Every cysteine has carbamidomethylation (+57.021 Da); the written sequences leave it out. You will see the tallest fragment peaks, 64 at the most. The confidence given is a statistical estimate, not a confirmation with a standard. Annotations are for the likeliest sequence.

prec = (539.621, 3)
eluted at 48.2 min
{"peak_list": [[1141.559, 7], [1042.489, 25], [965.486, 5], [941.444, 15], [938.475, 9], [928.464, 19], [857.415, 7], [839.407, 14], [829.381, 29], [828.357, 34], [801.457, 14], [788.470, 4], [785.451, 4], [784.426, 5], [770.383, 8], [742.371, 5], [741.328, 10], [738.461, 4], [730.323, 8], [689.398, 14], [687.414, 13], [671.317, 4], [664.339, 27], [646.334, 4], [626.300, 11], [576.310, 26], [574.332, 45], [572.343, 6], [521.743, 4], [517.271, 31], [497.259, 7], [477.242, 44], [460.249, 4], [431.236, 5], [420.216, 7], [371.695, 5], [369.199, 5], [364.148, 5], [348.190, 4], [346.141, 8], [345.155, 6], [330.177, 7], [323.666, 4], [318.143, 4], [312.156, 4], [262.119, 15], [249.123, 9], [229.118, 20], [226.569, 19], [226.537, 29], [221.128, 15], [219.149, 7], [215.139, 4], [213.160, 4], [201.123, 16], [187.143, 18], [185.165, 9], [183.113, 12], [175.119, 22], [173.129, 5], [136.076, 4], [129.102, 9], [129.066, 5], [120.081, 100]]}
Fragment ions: 175.119 = y1 +R | 420.216 = y4 +GST | 477.242 = y5 +G | 576.310 = y6 +V | 689.398 = y7 +L | 788.470 = y8 +V | 730.323 = b6 | 829.381 = b7 +V | 928.464 = b8 +V
Call: KEDIDEVVLVGGSTR
P(correct): 0.99
Other candidates: nothing close
PTMs: none
Chemical formula: C68H117N19O26
Explained intensity: 20%
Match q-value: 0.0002
Protein: non-chaperonin molecular chaperone ATPase (DAEQUDRAFT_729877, A0A165NBA2)
Location: 371-385
Neutral mass: 1615.841 Da
Order taken from the database: K1-E6, G12-T14
Probable co-eluting peptide: LDTFVTLSDEQGHR, 3+, precursor 539.93. Ions: 229.118 = b2 | 369.199 = y3 | 497.259 = y4 | 626.300 = y5 | 741.328 = y6 | 828.357 = y7 | 941.444 = y8 | 1042.489 = y9 | 1141.559 = y10

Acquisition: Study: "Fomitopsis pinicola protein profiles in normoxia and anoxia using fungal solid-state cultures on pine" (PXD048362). Sample organism: Fomitopsis pinicola. Proteins were subjected to digestion with trypsin. Instrument used: Orbitrap Exploris 480.